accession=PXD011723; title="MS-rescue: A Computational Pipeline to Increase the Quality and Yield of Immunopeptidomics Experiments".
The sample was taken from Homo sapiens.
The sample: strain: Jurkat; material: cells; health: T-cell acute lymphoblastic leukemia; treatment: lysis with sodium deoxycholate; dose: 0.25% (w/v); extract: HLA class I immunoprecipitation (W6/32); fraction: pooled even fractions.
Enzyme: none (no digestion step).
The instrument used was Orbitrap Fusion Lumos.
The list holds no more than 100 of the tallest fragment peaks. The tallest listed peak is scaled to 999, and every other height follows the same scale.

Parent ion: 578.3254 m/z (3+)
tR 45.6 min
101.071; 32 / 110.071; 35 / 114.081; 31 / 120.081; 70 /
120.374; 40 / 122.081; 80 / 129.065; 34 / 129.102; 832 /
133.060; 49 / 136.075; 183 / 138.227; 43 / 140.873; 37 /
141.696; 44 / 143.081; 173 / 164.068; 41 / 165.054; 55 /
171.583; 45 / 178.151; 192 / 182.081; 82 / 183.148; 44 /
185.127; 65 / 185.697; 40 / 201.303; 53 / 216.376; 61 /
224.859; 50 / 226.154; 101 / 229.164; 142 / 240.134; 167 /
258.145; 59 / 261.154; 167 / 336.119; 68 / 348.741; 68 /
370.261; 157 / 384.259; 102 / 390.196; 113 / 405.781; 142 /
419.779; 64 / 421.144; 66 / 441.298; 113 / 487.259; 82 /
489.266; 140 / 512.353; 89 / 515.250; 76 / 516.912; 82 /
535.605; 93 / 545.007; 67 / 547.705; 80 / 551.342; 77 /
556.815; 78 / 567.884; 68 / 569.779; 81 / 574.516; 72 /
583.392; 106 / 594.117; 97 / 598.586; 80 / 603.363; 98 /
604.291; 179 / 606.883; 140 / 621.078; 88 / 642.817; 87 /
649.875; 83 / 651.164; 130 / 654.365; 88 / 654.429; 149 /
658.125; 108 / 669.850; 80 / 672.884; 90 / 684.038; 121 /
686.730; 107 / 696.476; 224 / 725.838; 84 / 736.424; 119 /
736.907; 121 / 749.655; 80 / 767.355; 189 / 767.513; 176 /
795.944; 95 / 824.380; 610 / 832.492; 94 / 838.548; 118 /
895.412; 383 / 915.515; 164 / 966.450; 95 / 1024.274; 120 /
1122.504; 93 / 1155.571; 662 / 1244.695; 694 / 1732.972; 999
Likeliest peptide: AALKKALAAAGYDVEKN (0.99)
Bond coverage: 14 of 16
Measured neutral mass: 1731.954 Da
Order not shown by the fragments: L3-K4
Marked peaks: y1 = 133.060; y2 = 261.154; y3 = 390.196; y4 = 489.266; y5 = 604.291; y6 = 767.355; y7 = 824.380; y8 = 895.412; y9 = 966.450; y15^2 = 795.944; b2 = 143.081; b4 = 384.259; b5 = 512.353; b6 = 583.392; b7 = 696.476; b7^2 = 348.741; b8 = 767.513; b9 = 838.548; b9^2 = 419.779; b13 = 1244.695; b15^2 = 736.907; int(GYD) = 336.119; imm. Y = 136.075